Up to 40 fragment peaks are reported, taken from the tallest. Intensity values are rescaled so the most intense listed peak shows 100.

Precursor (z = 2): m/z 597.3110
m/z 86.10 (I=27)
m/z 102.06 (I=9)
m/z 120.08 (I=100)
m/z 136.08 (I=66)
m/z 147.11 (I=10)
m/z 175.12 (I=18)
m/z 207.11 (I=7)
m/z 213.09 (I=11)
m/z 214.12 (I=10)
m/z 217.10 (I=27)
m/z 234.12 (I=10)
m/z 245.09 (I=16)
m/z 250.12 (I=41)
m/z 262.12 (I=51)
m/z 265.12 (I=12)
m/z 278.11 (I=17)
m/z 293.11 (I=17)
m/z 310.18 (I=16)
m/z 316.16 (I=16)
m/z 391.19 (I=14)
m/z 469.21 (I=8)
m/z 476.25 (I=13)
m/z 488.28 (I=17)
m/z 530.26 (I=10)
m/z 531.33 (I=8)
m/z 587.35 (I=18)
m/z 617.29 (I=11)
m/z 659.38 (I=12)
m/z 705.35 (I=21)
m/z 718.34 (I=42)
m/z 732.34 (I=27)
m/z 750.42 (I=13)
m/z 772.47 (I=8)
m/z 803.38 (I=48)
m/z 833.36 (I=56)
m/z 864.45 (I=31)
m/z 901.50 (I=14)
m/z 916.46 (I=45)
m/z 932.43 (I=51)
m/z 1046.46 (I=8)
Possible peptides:
1. ETVNYVEIAR | 95%
Mods: none
Calculated monoisotopic mass: 1192.6088 Da
Precursor error: -1.1 ppm
Share of listed intensity explained: 23%
Observed mass: 1192.607 Da
Order not shown by the fragments: E1-V3, E7-A9
Peak assignments:
m/z 86.10 (I=27) immonium L/I
m/z 102.06 (I=9) a1
m/z 120.08 (I=100) unassigned
m/z 136.08 (I=66) immonium Y
m/z 147.11 (I=10) unassigned
m/z 175.12 (I=18) y1
m/z 207.11 (I=7) unassigned
m/z 213.09 (I=11) b2-H2O
m/z 214.12 (I=10) unassigned
m/z 217.10 (I=27) unassigned
m/z 234.12 (I=10) unassigned
m/z 245.09 (I=16) unassigned
m/z 250.12 (I=41) unassigned
m/z 262.12 (I=51) unassigned
m/z 265.12 (I=12) unassigned
m/z 278.11 (I=17) unassigned
m/z 293.11 (I=17) unassigned
m/z 310.18 (I=16) unassigned
m/z 316.16 (I=16) unassigned
m/z 391.19 (I=14) unassigned
m/z 469.21 (I=8) unassigned
m/z 476.25 (I=13) int VNYV
m/z 488.28 (I=17) y4
m/z 530.26 (I=10) unassigned
m/z 531.33 (I=8) unassigned
m/z 587.35 (I=18) y5
m/z 617.29 (I=11) unassigned
m/z 659.38 (I=12) unassigned
m/z 705.35 (I=21) unassigned
m/z 718.34 (I=42) unassigned
m/z 732.34 (I=27) unassigned
m/z 750.42 (I=13) y6
m/z 772.47 (I=8) unassigned
m/z 803.38 (I=48) unassigned
m/z 833.36 (I=56) unassigned
m/z 864.45 (I=31) y7
m/z 901.50 (I=14) unassigned
m/z 916.46 (I=45) unassigned
m/z 932.43 (I=51) unassigned
m/z 1046.46 (I=8) unassigned
Likely interfering peptide: FNVDTSGYYK (2+), giving y1 147.11, b2 262.12, y2 310.18, y4 530.26, y5 617.29, y6 718.34, y7 833.36, y8 932.43

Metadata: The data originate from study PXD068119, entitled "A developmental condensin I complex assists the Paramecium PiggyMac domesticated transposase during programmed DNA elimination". In terms of species, the sample is from Paramecium tetraurelia. The proteins underwent trypsin digestion. The instrument was timsTOF Pro 2.